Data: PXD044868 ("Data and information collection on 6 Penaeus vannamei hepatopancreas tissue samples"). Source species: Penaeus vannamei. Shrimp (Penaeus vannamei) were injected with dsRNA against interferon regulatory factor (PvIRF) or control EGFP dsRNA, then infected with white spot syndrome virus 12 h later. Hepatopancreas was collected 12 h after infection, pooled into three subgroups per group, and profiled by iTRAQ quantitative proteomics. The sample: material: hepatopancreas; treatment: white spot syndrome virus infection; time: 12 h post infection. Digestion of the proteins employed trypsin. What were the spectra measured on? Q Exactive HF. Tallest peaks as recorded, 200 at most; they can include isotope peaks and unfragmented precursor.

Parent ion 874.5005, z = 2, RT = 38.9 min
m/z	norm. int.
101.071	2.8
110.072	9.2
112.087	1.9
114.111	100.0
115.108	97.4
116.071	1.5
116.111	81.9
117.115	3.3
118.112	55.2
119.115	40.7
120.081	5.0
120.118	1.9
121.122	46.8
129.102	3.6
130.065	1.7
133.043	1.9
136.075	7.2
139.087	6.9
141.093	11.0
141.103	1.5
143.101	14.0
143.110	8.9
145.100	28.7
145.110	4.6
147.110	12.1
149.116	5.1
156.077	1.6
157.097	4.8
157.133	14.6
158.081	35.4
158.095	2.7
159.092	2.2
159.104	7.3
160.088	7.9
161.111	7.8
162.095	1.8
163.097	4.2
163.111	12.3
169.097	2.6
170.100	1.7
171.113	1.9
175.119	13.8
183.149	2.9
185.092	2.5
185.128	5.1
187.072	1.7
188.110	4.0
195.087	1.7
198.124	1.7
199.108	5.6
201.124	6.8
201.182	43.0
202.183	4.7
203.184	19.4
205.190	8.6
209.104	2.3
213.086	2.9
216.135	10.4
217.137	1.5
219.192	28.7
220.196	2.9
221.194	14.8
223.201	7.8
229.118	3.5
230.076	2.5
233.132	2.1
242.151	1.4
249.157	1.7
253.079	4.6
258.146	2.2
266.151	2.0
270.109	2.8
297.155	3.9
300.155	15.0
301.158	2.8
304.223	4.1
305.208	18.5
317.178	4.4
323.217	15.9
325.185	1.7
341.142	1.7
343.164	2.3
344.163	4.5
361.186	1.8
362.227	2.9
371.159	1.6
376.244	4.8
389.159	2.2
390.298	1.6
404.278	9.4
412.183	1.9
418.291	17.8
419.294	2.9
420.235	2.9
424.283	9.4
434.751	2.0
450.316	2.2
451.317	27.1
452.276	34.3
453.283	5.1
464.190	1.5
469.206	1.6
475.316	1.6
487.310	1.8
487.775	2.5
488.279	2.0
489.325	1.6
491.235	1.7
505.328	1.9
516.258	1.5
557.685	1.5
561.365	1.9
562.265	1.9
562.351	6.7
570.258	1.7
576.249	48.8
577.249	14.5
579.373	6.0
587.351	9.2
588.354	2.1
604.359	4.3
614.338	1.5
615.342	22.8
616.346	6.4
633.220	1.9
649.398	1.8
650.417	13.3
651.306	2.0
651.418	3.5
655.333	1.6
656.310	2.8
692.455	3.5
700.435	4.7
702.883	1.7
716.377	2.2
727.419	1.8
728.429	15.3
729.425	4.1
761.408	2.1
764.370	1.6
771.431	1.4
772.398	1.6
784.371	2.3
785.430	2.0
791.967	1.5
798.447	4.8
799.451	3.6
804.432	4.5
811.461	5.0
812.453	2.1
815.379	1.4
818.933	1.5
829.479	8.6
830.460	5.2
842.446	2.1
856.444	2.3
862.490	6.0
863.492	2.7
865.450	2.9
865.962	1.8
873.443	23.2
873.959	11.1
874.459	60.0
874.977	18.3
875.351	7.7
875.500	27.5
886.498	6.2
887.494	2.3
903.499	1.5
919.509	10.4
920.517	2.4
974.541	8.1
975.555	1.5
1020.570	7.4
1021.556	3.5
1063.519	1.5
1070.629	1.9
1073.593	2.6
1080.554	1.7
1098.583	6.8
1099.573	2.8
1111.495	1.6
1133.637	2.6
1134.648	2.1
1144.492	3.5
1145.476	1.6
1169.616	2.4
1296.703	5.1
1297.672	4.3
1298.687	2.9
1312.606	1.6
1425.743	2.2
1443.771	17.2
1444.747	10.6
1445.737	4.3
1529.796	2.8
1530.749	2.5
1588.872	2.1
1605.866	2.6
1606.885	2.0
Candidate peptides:
1) (+304.21)-FYLTGPDAQK(+304.21) | 99%
Formula: C67[13C]14H126N18[15N]2O22
Calculated monoisotopic mass: 1746.9766 Da
Mass error: +5.6 ppm
Intensity explained: 42%
Backbone bonds with an ion: 8 of 9
Taxon: Penaeus vannamei
Precursor neutral mass: 1746.986 Da
Order taken from the database: P6-D7
Explained peaks:
451.317 y1
579.373 y2
650.417 y3
862.490 y5
919.509 y6
1020.570 y7
1133.637 y8
1296.703 y9
452.276 b1
615.342 b2
728.429 b3
829.479 b4
886.498 b5
1098.583 b7
1169.616 b8
1297.672 b9
561.365 y2-H2O
562.351 y2-NH3
811.461 b4-H2O
1080.554 b7-H2O
424.283 a1
587.351 a2
700.435 a3
270.109 int. GPD
371.159 int. TGPD
412.183 int. PDAQ
101.071 immonium Q
136.075 immonium Y
114.111 tag reporter
115.108 tag reporter
116.111 tag reporter
117.115 tag reporter
118.112 tag reporter
119.115 tag reporter
120.118 tag reporter
121.122 tag reporter
453.283 b1 iso1
588.354 a2 iso1
616.346 b2 iso1
651.418 y3 iso1
863.492 y5 iso1
887.494 b5 iso1
920.517 y6 iso1
1134.648 y8 iso1